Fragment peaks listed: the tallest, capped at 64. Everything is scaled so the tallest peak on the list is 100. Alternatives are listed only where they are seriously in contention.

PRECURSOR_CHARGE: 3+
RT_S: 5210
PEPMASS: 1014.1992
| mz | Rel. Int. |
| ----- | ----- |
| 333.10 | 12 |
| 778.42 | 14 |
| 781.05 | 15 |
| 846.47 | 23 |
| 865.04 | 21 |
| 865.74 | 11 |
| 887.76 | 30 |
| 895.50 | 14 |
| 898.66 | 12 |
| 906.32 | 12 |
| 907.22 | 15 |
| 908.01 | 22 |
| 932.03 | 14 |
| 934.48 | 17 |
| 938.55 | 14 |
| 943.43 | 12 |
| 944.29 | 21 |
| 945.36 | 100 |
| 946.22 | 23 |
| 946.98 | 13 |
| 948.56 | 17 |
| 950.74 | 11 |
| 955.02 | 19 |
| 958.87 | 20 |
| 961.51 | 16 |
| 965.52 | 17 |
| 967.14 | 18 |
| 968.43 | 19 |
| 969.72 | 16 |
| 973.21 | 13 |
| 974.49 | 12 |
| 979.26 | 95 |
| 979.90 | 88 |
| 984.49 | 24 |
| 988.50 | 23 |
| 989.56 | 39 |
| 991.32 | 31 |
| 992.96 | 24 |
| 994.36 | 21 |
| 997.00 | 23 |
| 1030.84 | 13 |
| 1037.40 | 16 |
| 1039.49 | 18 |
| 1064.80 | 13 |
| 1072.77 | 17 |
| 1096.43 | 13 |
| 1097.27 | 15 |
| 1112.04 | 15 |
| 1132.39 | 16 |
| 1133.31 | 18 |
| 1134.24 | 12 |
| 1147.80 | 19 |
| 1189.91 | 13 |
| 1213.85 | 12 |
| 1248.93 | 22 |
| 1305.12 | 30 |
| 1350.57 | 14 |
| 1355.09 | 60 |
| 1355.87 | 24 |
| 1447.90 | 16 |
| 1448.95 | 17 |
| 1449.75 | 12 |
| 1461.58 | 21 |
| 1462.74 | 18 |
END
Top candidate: AVKEGELQLDPAVPELFAAVNASC[Carbamidomethyl]VVWK, probability 90%
Modified residues: carbamidomethylation on C24 | Molecular formula: C138H218N34O41S | Mass error: +0.6 ppm | Explained intensity: 33% | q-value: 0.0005 | Measured neutral mass: 3039.576 Da | Residues the ladder does not order: A1-L9, P11-A12, P14-A19, N21-A22, S23-V25, W27-K28
Assignments: 945.36 (b18-H2O^2 or y8-H2O) | 979.26 (y18^2) | 1355.09 (b26^2) | 989.56 (b19^2) | 1305.12 (b25^2) | 968.43 (b9) | 1039.49 (b20^2) | 1447.90 (b27^2 or b14) | 1132.39 (b22^2) | 1037.40 (y19^2) | 778.42 (y6) | 895.50 (y16^2) | 1350.57 (b13) | 333.10 (y2)

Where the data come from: Proteins were digested with trypsin. Precursors were fragmented using CID. Fragment m/z values are accurate only to about 0.5.